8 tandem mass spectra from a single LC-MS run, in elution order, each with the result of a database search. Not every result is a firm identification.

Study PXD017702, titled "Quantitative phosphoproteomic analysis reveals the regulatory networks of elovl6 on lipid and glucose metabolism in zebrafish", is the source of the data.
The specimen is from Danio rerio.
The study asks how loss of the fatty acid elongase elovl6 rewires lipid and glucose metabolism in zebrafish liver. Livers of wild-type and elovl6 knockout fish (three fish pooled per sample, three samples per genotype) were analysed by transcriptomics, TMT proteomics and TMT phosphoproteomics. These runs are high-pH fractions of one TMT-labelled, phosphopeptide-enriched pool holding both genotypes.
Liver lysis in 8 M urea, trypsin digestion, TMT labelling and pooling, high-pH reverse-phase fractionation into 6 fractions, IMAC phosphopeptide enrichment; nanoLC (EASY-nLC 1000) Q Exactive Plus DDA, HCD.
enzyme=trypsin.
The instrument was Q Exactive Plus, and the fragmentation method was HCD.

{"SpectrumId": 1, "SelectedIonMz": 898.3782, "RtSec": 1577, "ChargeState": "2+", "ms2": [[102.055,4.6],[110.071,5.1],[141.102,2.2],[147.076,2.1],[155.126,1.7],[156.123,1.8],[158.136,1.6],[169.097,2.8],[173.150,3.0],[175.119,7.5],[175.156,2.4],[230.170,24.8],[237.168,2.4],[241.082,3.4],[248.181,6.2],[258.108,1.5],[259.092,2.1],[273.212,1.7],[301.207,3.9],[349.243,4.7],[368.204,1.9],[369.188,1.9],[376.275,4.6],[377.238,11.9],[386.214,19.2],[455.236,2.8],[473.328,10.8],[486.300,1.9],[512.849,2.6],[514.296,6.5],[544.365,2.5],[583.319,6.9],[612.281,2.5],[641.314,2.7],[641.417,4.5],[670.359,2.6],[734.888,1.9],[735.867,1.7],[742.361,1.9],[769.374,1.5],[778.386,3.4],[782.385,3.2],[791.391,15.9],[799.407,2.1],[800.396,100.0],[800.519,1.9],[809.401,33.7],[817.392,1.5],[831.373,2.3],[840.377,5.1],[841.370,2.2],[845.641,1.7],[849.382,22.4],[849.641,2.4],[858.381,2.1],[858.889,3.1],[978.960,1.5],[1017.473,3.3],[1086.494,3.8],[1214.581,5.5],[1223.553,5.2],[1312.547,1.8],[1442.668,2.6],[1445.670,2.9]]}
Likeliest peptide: [TMT6plex]-FHS[Phospho]SSTTWS[Phospho]PNR (prob. 95%)
Share of listed intensity explained: 32%
Bond coverage: 4 of 11
Residues the ladder does not order: S3-S9, P10-N11
Explained peaks: {"110.071": "imm(H)", "175.119": "y1", "230.170": "intact tag", "349.243": "a1", "368.204": "y3-H2O", "369.188": "y3-NH3", "377.238": "b1", "386.214": "y3", "455.236": "y4-H3PO4", "486.300": "a2", "514.296": "b2", "583.319": "b3-H3PO4", "641.314": "y5-H3PO4", "670.359": "b4-H3PO4", "742.361": "y6-H3PO4", "849.382": "prec-H3PO4++", "1017.473": "y9-H3PO4", "1312.547": "b9-H3PO4"}

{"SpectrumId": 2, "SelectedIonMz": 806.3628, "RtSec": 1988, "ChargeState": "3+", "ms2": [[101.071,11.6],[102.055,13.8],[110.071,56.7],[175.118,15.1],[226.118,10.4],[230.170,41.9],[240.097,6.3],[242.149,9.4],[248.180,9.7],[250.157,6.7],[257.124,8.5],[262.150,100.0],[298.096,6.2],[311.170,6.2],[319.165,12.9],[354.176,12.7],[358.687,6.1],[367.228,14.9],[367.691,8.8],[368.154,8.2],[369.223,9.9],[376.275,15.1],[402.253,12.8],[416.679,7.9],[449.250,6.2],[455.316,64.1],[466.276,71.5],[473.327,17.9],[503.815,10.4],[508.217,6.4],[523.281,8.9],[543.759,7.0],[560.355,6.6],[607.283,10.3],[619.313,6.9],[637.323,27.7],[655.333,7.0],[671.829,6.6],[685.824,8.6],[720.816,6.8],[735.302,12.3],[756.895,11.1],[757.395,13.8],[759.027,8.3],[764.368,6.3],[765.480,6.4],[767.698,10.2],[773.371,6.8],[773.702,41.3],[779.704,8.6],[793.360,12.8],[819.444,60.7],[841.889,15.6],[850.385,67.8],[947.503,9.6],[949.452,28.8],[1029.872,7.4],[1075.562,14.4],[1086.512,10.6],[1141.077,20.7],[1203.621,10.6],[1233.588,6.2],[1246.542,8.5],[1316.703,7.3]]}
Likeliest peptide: [TMT6plex]-HS[Phospho]SNPPLEC[Carbamidomethyl]HVGWVMDSR (prob. 70%); alternatively [TMT6plex]-HSS[Phospho]NPPLEC[Carbamidomethyl]HVGWVMDSR (prob. 30%)
Explained peaks for the leading candidate: {"102.055": "imm(E)", "110.071": "imm(H)", "175.118": "y1", "230.170": "intact tag", "262.150": "y2", "298.096": "int(C[Carbamidomethyl]H)", "319.165": "b4-H3PO4++", "367.228": "b1", "367.691": "b5-H3PO4++", "368.154": "b4++", "416.679": "b5++", "508.217": "y4", "523.281": "b3-H3PO4", "543.759": "y9++", "607.283": "y5", "637.323": "b4-H3PO4", "685.824": "b10-H3PO4++", "735.302": "b4", "773.702": "prec-H3PO4+++", "793.360": "y6", "841.889": "y14++", "850.385": "y7", "949.452": "y8", "1086.512": "y9", "1233.588": "b9-H3PO4", "1246.542": "y10"}

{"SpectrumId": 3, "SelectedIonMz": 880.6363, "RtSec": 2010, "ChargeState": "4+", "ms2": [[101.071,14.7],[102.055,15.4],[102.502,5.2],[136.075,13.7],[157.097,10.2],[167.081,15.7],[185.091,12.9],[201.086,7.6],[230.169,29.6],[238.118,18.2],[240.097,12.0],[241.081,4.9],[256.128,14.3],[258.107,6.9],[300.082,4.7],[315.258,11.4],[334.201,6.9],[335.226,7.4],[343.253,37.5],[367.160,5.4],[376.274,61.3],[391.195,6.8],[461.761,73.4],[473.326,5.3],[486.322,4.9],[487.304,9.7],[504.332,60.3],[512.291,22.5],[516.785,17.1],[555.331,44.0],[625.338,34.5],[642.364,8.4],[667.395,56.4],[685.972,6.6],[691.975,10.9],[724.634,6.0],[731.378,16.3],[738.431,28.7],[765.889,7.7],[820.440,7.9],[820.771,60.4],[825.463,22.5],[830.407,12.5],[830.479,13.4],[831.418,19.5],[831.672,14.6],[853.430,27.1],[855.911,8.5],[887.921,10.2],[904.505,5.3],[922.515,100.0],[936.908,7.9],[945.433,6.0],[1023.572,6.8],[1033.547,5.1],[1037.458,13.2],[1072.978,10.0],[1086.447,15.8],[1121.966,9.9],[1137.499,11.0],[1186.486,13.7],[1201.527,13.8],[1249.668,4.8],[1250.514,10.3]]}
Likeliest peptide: [TMT6plex]-LPDSPQRPEPDS[Phospho]EDDS[Phospho]DAEQPSAYQK[TMT6plex] (prob. 99%)
Share of listed intensity explained: 77%
Bond coverage: 13 of 25
Residues the ladder does not order: P2-D3, P5-R7, P8-E9, P10-D11, S12-D14, D15-Q20
Explained peaks: {"101.071": "imm(Q)", "102.055": "imm(E)", "136.075": "imm(Y)", "157.097": "int(SP-CO)", "167.081": "int(SP-H2O)", "185.091": "int(SP)", "201.086": "int(AE)", "230.169": "intact tag", "238.118": "int(PSA-H2O)", "240.097": "int(EQ-H2O)", "256.128": "int(PSA)", "258.107": "int(EQ)", "315.258": "a1", "334.201": "y3++", "343.253": "b1", "376.274": "y1", "461.761": "y6++", "486.322": "y2-H2O", "487.304": "y2-NH3", "504.332": "y2", "512.291": "b7++", "516.785": "y7-H2O++", "555.331": "b3", "625.338": "b9++", "642.364": "b4", "667.395": "y3", "731.378": "b11++", "738.431": "y4", "765.889": "b12-H3PO4++", "825.463": "y5", "830.407": "b13-H3PO4++", "887.921": "b14-H3PO4++", "904.505": "y6-H2O", "922.515": "y6", "936.908": "b14++", "945.433": "b15-H3PO4++", "1023.572": "b7", "1033.547": "y7-NH3", "1086.447": "b17-H3PO4++", "1121.966": "b18-H3PO4++", "1186.486": "b19-H3PO4++", "1249.668": "b9", "1250.514": "b20-H3PO4++"}

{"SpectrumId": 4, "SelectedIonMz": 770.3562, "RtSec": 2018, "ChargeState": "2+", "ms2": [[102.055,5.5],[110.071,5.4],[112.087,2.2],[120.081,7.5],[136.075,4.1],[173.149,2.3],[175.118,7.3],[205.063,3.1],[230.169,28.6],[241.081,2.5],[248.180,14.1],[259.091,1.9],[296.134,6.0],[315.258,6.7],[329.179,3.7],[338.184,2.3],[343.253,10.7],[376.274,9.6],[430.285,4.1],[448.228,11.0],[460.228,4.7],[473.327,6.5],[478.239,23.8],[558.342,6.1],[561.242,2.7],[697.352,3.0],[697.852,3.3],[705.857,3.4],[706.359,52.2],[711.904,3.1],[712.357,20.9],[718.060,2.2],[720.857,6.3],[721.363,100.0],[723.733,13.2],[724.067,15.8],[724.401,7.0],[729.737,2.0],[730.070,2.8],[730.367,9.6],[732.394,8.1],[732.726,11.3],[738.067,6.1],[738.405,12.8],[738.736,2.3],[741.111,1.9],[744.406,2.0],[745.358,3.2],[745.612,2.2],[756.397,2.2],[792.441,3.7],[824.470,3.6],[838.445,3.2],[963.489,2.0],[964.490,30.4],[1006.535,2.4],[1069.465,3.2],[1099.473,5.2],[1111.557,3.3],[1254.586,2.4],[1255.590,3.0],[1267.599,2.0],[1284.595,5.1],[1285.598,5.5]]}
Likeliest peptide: [TMT6plex]-LSQYAGDFSS[Phospho]R (prob. 50%); alternatively [TMT6plex]-LSQYAGDFS[Phospho]SR (prob. 50%)
Explained peaks for the leading candidate: {"112.087": "imm(R-NH3)", "120.081": "imm(F)", "136.075": "imm(Y)", "175.118": "y1", "230.169": "intact tag", "315.258": "a1", "343.253": "b1", "430.285": "b2", "478.239": "y4-H3PO4", "558.342": "b3", "721.363": "prec-H3PO4++", "792.441": "b5", "964.490": "b7", "1099.473": "y10-H3PO4", "1111.557": "b8", "1267.599": "b10-H3PO4"}

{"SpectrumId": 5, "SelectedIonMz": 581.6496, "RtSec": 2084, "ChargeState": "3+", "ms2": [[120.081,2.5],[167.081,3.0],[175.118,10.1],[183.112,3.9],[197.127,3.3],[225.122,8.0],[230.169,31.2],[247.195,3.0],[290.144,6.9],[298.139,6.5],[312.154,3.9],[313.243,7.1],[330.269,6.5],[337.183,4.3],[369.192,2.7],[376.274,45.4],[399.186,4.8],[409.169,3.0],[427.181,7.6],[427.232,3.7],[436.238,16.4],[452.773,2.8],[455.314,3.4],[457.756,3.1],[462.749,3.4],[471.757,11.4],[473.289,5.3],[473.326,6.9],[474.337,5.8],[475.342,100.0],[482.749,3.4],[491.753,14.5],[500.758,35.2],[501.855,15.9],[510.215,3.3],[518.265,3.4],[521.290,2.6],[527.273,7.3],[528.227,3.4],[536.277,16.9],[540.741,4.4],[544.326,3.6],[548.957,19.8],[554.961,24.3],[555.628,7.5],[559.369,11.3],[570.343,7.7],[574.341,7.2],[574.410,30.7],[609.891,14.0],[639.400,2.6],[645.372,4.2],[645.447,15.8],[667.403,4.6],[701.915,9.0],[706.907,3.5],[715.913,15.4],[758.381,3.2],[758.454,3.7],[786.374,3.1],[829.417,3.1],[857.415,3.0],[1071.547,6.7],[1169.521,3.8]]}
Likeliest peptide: [Acetyl]-SLS[Phospho]DTDK[TMT6plex]AVVK[TMT6plex] (prob. 95%)
Share of listed intensity explained: 61%
Bond coverage: 8 of 10
Residues the ladder does not order: S1-S3
Explained peaks: {"225.122": "b2-H2O", "230.169": "intact tag", "312.154": "b3-H3PO4", "376.274": "y1", "427.181": "b4-H3PO4", "473.289": "int(DK[TMT6plex])", "475.342": "y2", "500.758": "b7-H3PO4++", "501.855": "y5++", "528.227": "b5-H3PO4", "536.277": "b8-H3PO4++", "540.741": "b7-H2O++", "544.326": "int(DK[TMT6plex]A)", "559.369": "y6++", "574.341": "int(TDK[TMT6plex])", "574.410": "y3", "609.891": "y7++", "645.372": "int(TDK[TMT6plex]A)", "645.447": "y4", "667.403": "y8++", "701.915": "y9-H3PO4++", "758.454": "y10-H3PO4++", "1071.547": "b8-H3PO4", "1169.521": "b8"}

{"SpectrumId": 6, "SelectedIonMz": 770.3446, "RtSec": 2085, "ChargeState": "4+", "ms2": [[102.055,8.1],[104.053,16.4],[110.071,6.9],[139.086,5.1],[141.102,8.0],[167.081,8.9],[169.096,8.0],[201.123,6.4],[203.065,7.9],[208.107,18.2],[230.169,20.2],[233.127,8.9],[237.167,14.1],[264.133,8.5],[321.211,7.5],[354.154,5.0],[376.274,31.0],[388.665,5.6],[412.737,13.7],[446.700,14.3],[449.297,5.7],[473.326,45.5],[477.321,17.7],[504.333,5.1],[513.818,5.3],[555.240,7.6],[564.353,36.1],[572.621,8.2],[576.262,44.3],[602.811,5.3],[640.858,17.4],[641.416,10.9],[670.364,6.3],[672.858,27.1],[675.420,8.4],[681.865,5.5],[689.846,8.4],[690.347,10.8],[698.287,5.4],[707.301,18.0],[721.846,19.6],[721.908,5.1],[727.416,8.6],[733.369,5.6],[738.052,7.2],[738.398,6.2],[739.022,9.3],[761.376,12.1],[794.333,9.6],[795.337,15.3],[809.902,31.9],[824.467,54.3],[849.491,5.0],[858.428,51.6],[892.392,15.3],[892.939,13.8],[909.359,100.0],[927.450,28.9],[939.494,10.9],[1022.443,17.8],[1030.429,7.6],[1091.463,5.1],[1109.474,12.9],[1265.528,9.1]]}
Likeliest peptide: [TMT6plex]-C[Carbamidomethyl]ADMSDLSSS[Phospho]PPGPYHQDPYSTK[TMT6plex] (prob. 95%)
Share of listed intensity explained: 58%
Bond coverage: 16 of 22
Residues the ladder does not order: C1-D3, S9-S10, G13-Y15, H16-Q17
Explained peaks: {"104.053": "imm(M)", "110.071": "imm(H)", "201.123": "int(LS)", "203.065": "int(SD)", "230.169": "intact tag", "376.274": "y1", "412.737": "y5++", "477.321": "y2", "564.353": "y3", "572.621": "y13+++", "576.262": "b3", "602.811": "y8++", "707.301": "b4", "727.416": "y4", "761.376": "y11++", "794.333": "b5", "809.902": "y12++", "824.467": "y5", "858.428": "y13++", "892.939": "y14-H3PO4++", "909.359": "b6", "939.494": "y6", "1022.443": "b7", "1091.463": "b8-H2O", "1109.474": "b8", "1265.528": "b10-H3PO4"}

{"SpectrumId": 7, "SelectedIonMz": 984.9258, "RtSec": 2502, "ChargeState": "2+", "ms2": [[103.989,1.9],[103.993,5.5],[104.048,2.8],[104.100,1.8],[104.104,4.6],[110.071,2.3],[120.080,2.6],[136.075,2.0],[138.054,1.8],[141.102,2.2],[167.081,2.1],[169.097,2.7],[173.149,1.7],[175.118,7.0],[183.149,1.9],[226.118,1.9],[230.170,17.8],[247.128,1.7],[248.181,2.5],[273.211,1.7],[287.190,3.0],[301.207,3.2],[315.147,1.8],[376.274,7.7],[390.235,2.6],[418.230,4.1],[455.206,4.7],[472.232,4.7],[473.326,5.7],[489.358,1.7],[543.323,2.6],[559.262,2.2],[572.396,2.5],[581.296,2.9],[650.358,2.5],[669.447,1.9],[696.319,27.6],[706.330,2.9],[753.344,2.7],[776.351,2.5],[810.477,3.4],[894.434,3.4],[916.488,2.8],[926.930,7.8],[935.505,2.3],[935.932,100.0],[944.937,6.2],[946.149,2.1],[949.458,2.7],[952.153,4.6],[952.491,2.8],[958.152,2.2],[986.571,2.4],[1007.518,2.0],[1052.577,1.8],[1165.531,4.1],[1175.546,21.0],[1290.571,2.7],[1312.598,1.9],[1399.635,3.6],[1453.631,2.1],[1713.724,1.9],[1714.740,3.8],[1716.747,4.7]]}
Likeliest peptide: [TMT6plex]-GMYDGPVSEFSPMS[Phospho]R (prob. 95%)
Share of listed intensity explained: 63%
Bond coverage: 10 of 14
Residues the ladder does not order: P6-V7, S8-E9, P12-S14
Explained peaks: {"120.080": "imm(F)", "136.075": "imm(Y)", "175.118": "y1", "230.170": "intact tag", "287.190": "b1", "390.235": "a2", "418.230": "b2", "472.232": "y4-H3PO4", "559.262": "y5-H3PO4", "581.296": "b3", "696.319": "b4", "706.330": "y6-H3PO4", "753.344": "b5", "935.932": "prec-H3PO4++", "949.458": "b7", "1165.531": "b9", "1175.546": "y11-H3PO4", "1290.571": "y12-H3PO4", "1312.598": "b10", "1399.635": "b11", "1453.631": "y13-H3PO4"}

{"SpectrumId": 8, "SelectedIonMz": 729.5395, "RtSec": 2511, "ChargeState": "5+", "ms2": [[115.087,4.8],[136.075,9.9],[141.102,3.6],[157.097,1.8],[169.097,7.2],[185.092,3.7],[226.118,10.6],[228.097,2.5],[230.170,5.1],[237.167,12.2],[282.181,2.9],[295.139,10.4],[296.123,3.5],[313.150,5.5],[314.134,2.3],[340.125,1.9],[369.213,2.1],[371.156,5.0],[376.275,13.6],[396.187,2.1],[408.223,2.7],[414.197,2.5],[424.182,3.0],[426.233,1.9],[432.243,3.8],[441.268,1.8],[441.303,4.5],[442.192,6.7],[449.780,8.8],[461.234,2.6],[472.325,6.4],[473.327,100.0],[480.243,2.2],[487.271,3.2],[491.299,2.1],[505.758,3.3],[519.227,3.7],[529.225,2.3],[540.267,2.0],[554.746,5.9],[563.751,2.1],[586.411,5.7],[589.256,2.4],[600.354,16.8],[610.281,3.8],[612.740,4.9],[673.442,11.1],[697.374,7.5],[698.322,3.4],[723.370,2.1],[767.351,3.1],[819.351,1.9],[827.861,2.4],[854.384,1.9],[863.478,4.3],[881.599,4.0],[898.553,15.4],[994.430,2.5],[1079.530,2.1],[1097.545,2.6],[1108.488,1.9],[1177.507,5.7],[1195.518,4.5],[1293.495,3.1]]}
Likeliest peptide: [TMT6plex]-TS[Phospho]SIS[Phospho]SSNASPSEGAPALSGSYGC[Carbamidomethyl]TPQSLPK[TMT6plex] (prob. 25%); alternatively [TMT6plex]-TSS[Phospho]IS[Phospho]SSNASPSEGAPALSGSYGC[Carbamidomethyl]TPQSLPK[TMT6plex] (prob. 20%); alternatively [TMT6plex]-TS[Phospho]SISS[Phospho]SNASPSEGAPALSGSYGC[Carbamidomethyl]TPQSLPK[TMT6plex] (prob. 15%); alternatively [TMT6plex]-TSS[Phospho]ISS[Phospho]SNASPSEGAPALSGSYGC[Carbamidomethyl]TPQSLPK[TMT6plex] (prob. 10%)
Explained peaks for the leading candidate: {"136.075": "imm(Y)", "141.102": "int(AP-CO)", "157.097": "int(SP-CO)", "169.097": "int(AP)", "185.092": "int(SP)", "226.118": "int(PQ)", "230.170": "intact tag", "237.167": "y2++", "282.181": "int(PAL)", "295.139": "int(PQS-H2O)", "296.123": "int(PSE-H2O)", "313.150": "int(PQS)", "314.134": "int(PSE)", "369.213": "int(PALS)", "371.156": "int(PSEG)", "376.275": "y1", "414.197": "int(TPQS)", "426.233": "int(PQSL)", "441.268": "y6-NH3++", "442.192": "int(PSEGA)", "449.780": "y6++", "473.327": "y2", "487.271": "b3-H3PO4", "491.299": "y7-H2O++", "586.411": "y3", "600.354": "b4-H3PO4", "673.442": "y4", "767.351": "b5-H3PO4", "854.384": "b6-H3PO4", "898.553": "y6", "1293.495": "b10-H2O"}